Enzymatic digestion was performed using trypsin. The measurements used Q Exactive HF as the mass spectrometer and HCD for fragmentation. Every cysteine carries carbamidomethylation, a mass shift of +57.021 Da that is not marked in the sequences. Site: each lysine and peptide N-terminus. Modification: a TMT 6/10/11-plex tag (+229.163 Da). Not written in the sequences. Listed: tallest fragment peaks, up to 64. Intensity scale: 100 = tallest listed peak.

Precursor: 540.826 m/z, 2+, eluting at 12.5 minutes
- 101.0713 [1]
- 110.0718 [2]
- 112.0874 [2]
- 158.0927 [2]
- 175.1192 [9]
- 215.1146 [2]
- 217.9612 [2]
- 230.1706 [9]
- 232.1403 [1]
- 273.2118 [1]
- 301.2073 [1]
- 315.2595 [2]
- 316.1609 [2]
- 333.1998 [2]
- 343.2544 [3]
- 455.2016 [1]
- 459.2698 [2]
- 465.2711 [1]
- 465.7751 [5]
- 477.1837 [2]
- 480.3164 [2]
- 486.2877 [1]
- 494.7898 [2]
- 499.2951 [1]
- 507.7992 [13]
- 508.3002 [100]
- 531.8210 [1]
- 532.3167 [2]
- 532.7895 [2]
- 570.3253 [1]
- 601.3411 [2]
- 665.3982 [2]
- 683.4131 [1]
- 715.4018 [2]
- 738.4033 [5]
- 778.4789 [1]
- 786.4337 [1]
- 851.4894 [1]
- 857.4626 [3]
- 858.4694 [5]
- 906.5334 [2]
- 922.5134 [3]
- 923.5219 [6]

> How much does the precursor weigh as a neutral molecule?
1079.637 Da, the result of (m/z minus 1.00728) times 2.

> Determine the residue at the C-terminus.
Arginine [R].

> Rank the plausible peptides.
LHGQLQR, probability 90%

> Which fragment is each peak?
{"immonium Q": 101.07, "immonium H": 110.07, "immonium R-NH3": 112.09, "y1-NH3": 158.09, "y1": 175.12, "intact tag": 230.17, "a1": 315.26, "b4++": 333.20, "b1": 343.25, "b2": 480.32, "precursor-H2O++": 531.82, "precursor-NH3++": 532.32, "y5": 601.34, "b4": 665.40, "y6": 738.40, "b5": 778.48, "b6": 906.53}

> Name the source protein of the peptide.
Exportin-4 (Xpo4, A0ABK0LER7), residues 632 to 638.

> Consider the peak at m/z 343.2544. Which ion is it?
Peak at m/z 343.2544, assigned b1: the first residue (L), charge 1+.

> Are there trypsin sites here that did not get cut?
None present.

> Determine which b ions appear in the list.
b1, b2, b4, b5 and b6.